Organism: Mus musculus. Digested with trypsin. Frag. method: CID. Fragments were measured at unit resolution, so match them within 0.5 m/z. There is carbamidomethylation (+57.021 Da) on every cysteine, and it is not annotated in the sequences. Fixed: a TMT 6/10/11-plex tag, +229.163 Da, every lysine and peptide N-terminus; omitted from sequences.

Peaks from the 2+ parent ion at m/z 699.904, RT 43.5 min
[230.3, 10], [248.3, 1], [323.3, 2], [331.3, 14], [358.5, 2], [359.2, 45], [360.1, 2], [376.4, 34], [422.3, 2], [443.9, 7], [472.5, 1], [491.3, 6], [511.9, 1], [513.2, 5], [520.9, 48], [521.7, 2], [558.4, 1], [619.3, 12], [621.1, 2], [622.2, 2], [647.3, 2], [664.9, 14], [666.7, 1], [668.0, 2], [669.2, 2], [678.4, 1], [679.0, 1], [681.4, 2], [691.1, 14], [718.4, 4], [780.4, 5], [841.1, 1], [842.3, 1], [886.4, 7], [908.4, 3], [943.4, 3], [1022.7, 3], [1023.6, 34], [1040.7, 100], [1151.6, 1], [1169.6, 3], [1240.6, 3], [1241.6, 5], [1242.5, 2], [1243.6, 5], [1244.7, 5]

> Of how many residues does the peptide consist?
It has 9 residues.

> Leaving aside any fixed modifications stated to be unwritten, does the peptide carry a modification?
The answer is no.

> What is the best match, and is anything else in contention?
EPGPAVQDK (99%)

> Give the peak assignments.
m/z 1040.7: y8+
m/z 520.9: y8++
m/z 359.2: b1+
m/z 1023.6: b8+
m/z 376.4: y1+
m/z 331.3: a1+
m/z 691.1: precursor-H2O++
m/z 619.3: y3+
m/z 886.4: y6+
m/z 443.9: y6++
m/z 491.3: y2+
m/z 513.2: b3+
m/z 780.4: b6+
m/z 718.4: y4+
m/z 1022.7: y8-H2O+
m/z 908.4: b7+
m/z 943.4: y7+
m/z 681.4: b5+
m/z 360.1: b1+ isotope

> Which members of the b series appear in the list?
b1, b3, b5, b6, b7 and b8.